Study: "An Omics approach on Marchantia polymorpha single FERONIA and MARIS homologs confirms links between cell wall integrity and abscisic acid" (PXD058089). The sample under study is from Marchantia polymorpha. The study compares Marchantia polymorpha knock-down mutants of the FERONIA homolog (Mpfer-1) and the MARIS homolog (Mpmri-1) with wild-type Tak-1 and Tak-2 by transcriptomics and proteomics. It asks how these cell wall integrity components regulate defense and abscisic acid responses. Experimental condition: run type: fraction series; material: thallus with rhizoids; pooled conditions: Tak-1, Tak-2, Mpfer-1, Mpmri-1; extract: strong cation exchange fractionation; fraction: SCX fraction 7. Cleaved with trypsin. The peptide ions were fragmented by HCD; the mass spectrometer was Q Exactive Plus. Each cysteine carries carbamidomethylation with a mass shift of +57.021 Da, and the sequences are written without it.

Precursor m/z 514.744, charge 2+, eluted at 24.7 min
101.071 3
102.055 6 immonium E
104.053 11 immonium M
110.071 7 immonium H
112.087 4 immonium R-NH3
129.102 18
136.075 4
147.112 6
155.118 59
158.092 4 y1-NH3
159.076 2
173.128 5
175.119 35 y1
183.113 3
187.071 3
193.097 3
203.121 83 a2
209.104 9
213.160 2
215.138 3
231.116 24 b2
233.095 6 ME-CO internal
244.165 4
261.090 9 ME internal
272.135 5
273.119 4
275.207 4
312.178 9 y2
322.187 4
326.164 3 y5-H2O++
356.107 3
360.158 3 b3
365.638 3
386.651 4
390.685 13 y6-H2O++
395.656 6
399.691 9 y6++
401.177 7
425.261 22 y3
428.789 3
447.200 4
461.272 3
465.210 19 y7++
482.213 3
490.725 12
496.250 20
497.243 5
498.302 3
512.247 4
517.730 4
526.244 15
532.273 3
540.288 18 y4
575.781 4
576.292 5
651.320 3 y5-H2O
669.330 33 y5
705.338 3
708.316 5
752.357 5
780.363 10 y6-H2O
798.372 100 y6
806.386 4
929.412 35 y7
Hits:
#1 VMEEDLHR (high, 99%)
Modifications: none
Monoisotopic mass: 1027.4757 Da
Share of listed intensity explained: 63%
Backbone bonds with an ion: 7 of 7
Order taken from the database: none